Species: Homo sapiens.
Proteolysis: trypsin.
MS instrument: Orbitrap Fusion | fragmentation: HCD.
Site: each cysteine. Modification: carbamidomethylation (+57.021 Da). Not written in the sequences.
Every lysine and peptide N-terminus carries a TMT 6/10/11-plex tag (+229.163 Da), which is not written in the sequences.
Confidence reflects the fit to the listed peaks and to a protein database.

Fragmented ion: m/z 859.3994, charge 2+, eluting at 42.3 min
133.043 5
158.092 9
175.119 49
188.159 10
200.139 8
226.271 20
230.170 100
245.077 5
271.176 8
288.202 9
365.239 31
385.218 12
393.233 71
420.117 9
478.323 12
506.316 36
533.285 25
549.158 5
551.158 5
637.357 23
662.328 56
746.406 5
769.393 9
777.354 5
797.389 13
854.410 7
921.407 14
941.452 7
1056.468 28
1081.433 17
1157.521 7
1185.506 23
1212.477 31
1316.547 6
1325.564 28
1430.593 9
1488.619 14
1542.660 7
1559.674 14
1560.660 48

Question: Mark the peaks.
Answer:
175.12 y1
288.20 y2
533.29 y4
662.33 y5
777.35 y6
921.41 y8
1081.43 y9
1212.48 y10
1325.56 y11
393.23 b1
506.32 b2
637.36 b3
797.39 b4
854.41 b5
1056.47 b7
1185.51 b8
1316.55 b9
1430.59 b10
158.09 y1-NH3
271.18 y2-NH3
385.22 y3-NH3
365.24 a1
478.32 a2
769.39 a4
1157.52 a8
245.08 internal DE
420.12 internal CGSD
133.04 Imm-C(cam)
230.17 tag ion

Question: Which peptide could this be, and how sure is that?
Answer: YIMCGSDEMNIR, probability 99%